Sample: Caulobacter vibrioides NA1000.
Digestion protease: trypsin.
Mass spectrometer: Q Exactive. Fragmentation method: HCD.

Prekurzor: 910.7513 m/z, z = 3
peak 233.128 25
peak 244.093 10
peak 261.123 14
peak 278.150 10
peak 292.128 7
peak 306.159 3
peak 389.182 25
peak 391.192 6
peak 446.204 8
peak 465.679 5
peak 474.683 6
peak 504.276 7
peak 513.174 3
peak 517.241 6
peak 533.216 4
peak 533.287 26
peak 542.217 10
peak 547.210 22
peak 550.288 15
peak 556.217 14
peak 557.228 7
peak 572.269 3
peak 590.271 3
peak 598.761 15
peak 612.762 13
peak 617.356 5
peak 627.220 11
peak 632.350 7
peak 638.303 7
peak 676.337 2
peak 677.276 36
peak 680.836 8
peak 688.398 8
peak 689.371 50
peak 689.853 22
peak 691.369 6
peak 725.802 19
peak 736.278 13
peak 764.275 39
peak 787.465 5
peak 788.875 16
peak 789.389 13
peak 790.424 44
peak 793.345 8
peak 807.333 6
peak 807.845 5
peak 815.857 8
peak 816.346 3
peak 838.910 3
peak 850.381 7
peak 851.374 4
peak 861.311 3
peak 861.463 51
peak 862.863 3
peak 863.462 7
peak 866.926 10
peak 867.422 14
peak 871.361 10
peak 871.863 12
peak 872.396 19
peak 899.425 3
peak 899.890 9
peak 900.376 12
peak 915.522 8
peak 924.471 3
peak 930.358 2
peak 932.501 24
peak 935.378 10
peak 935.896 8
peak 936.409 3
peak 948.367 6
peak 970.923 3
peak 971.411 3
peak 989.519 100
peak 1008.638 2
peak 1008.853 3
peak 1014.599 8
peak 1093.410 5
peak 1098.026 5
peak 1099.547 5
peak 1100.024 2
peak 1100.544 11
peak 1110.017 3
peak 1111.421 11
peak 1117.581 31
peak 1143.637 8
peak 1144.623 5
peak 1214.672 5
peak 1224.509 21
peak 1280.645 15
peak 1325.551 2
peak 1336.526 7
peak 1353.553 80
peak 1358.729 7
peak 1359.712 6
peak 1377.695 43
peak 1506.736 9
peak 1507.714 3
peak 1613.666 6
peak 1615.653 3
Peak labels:
233.128,int. PY-CO
261.123,int. PY
292.128,int. YQ
306.159,y2
389.182,int. PYQ
446.204,int. PYQG
465.679,b8-H2O^2
474.683,b8^2
513.174,b4
517.241,int. PYQGA
533.287,y5
547.210,b9-H2O^2
550.288,y12-H2O^2
556.217,b9^2
612.762,b10^2
627.220,b5
632.350,y6
677.276,b11^2
680.836,y14-NH3^2
689.371,y7
725.802,b12^2
736.278,a6
764.275,b6
790.424,y8
807.333,b13^2
861.463,y9
862.863,b14-NH3^2
871.361,b14^2
871.863,b14^2 iso1
899.890,b15^2
930.358,b8-H2O
932.501,y10
948.367,b8
970.923,b17^2
989.519,y11
1093.410,b9-H2O
1099.547,y12-H2O
1100.544,y12-NH3
1111.421,b9
1117.581,y12
1224.509,b10
1280.645,y13
1325.551,a11
1336.526,b11-NH3
1353.553,b11
1377.695,y14
1506.736,y15
1613.666,b13
Interpretation: [+27.9949]-MESHNHPSYIEPYQGAATGVGGIMR, probability 0.80; or something unlisted, probability 0.20